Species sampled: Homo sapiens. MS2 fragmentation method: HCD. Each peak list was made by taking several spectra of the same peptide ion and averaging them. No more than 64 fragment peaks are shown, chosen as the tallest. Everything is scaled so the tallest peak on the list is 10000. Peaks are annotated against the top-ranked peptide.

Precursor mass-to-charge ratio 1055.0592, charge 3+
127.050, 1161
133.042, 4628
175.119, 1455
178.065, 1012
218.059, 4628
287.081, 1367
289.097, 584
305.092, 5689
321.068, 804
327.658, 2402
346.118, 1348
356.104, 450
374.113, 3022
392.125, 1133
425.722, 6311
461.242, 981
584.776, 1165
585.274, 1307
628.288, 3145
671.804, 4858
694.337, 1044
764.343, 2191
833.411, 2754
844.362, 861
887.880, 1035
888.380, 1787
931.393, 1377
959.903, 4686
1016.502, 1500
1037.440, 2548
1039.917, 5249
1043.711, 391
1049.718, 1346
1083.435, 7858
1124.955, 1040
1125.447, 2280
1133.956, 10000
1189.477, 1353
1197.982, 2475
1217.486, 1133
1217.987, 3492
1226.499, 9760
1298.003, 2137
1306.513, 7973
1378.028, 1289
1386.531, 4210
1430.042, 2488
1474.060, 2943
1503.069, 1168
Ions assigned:
- 175.119: y1+
- 327.658: y4++
- 425.722: y6++
- 461.242: y7++
- 584.776: y9++
- 628.288: y10++
- 671.804: y11++
- 764.343: y13++
- 844.362: y14++
- 887.880: y15++
- 931.393: y16++
- 959.903: y17++
- 1039.917: y18++
- 1083.435: y19++
- 1133.956: y20++
- 1197.982: y21++
- 1226.499: y22++
- 1306.513: y23++
- 1386.531: y24++
- 1430.042: y25++
- 218.059: b2+
- 305.092: b3+
- 392.125: b4+
- 833.411: y6-NH3+
- 1124.955: y20-H2O++
- 1125.447: y20-NH3++
- 1189.477: y21-NH3++
- 1217.486: y22-H2O++
- 1217.987: y22-NH3++
- 1298.003: y23-NH3++
- 1378.028: y24-NH3++
- 287.081: b3-H2O+
- 374.113: b4-H2O+
- 133.042: a1+
- 321.068: internal-C[+57.0215]C[+57.0215]
- 346.118: internal-C[+57.0215]GQ
- 585.274: y9++ isotope
- 888.380: y15++ isotope
First choice: C[+57.0215]GSSC[+57.0215]C[+57.0215]GQTSC[+57.0215]GSSC[+57.0215]GQSSSC[+57.0215]APVYC[+57.0215]RR
Confidence: 0.98
Share of listed intensity explained: 90%; Cleavages seen: 21 of 27